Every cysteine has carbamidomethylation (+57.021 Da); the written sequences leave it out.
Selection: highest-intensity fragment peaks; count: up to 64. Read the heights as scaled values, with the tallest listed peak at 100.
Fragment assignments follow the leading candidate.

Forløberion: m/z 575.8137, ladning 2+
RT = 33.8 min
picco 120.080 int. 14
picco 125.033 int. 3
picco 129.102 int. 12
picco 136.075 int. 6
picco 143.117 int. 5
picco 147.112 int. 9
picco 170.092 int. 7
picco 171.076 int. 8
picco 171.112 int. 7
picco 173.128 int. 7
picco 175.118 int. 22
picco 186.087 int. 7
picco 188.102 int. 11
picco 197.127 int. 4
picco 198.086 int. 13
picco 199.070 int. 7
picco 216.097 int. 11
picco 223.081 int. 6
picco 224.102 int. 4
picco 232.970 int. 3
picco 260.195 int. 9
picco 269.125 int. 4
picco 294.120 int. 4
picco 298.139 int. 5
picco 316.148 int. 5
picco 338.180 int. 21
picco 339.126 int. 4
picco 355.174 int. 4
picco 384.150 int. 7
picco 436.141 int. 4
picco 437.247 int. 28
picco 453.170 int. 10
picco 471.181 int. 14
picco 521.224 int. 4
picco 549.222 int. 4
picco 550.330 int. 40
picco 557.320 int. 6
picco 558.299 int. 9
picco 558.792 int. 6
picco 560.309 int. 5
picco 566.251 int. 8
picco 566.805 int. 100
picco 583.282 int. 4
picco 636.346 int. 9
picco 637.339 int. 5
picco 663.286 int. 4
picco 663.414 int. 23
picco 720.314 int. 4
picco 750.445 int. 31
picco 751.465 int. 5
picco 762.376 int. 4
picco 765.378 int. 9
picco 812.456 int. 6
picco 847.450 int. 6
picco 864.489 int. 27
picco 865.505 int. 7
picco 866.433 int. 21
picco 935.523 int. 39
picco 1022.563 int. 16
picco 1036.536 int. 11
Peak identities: 175.118: y_1; 338.180: y_2; 437.247: y_3; 550.330: y_4; 663.414: y_5; 750.445: y_6; 864.489: y_7; 935.523: y_8; 1022.563: y_9; 216.097: b_2; 198.086: b_2-H2O; 199.070: b_2-NH3; 269.125: b_3-H2O; 384.150: b_4-NH3; 471.181: b_5-NH3; 583.282: b_6-H2O; 188.102: a_2; 566.805: prec-H2O²⁺; 186.087: internal AN; 136.075: imm Y
Sequences that fit:
* QSANSLLVYR (confidence 99%)
Mods: none | Theoretical neutral mass: 1149.6142 Da | Precursor error: -1.2 ppm | Intensity explained: 62% | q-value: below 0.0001 | From protein: Retinoblastoma-like protein homolog lin-35 (lin-35, G5EDT1) | Taxon: Caenorhabditis elegans | Order taken from the database: none

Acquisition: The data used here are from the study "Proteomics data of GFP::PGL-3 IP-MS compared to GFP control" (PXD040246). Organism(s): Caenorhabditis elegans. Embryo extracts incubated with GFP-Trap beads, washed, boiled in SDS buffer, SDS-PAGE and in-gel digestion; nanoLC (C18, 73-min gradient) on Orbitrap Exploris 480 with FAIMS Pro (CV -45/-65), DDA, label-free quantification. Sample conditions: material: embryos; treatment: heat stress (26 °C); extract: GFP-Trap immunoprecipitation. The peptides result from digestion with trypsin. Precursors were fragmented using HCD; instrument: Orbitrap Exploris 480.